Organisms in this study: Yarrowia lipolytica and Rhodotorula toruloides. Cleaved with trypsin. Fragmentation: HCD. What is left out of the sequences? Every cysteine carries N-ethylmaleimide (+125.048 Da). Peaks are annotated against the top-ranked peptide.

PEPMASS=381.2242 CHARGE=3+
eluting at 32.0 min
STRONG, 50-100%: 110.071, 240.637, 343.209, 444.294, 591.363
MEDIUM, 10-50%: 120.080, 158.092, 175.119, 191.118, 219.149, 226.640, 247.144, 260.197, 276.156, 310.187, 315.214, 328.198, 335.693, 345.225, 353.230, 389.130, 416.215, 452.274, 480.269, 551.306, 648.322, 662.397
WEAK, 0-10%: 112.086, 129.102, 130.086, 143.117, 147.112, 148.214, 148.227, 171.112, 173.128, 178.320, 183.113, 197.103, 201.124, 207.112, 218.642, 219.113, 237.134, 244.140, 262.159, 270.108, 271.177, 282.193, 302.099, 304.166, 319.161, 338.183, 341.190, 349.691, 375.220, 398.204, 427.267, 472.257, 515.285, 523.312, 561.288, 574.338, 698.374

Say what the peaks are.
Imm-H = 110.07 | Imm-R-17 = 112.09 | Imm-F = 120.08 | int. GL-28 = 143.12 | y1-17 = 158.09 | int. GL = 171.11 | y1 = 175.12 | int. AF-28 = 191.12 | int. AF = 219.11 | int. FV-28 = 219.15 | int. VH = 237.13 | b4^2+ = 240.64 | b2 = 244.14 | int. FV = 247.14 | y2-17 = 271.18 | b5^2+ = 276.16 | int. FVG = 304.17 | a3 = 315.21 | y3-17 = 328.20 | b3 = 343.21 | y3 = 345.23 | b6^2+ = 349.69 | prec-18^3+ = 375.22 | y4-17 = 427.27 | y4 = 444.29 | a4 = 452.27 | b4 = 480.27 | a5 = 523.31 | b5 = 551.31 | y5-17 = 574.34 | y5 = 591.36 | y6 = 662.40 | b6 = 698.37

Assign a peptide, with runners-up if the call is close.
RSVHAFVGLR (secure, 99%)